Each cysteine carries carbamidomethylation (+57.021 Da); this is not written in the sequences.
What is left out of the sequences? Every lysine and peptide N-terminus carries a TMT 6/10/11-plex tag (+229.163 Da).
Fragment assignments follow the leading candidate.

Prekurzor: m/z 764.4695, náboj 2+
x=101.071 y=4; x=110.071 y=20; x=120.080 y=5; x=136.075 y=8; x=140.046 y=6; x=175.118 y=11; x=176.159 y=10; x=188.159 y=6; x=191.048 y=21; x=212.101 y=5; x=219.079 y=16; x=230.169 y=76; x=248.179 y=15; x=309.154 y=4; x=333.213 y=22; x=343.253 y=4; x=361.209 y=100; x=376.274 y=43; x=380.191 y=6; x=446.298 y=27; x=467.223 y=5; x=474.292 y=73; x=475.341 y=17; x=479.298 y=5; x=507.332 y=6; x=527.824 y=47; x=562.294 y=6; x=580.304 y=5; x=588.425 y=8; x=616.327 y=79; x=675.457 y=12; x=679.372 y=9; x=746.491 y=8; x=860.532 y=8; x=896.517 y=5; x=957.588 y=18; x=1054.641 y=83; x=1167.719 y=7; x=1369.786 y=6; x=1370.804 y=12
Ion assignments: y1 +K (376.274), y2 +V (475.341), y3 +L (588.425), y4 +S (675.457), y5 +A (746.491), y6 +N (860.532), y7 +P (957.588), y7^2 (479.298), y8 +P (1054.641), y8^2 (527.824), y9 +I (1167.719), b1 +M (361.209), b2 +I (474.292), a1 (333.213), a2 (446.298), int. PN (212.101), int. PPN (309.154), int. PPNA (380.191), int. PPNAS (467.223), int. PPNASL (580.304), intact tag (230.169)
Hits:
- MIPPNASLVK, probability 0.99
Calculated mass: 1526.9260 Da; Cleavages seen: 9 of 9; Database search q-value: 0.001; Species: Nematostella vectensis; Order not shown by the fragments: none

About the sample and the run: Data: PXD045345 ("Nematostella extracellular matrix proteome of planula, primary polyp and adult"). The sample was obtained from Nematostella vectensis. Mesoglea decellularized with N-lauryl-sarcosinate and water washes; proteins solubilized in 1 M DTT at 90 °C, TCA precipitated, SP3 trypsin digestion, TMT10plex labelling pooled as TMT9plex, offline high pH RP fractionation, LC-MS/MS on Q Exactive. Experimental condition: material: decellularized mesoglea (extracellular matrix). Protease used: trypsin. The mass spectrometer used for acquisition was Q Exactive.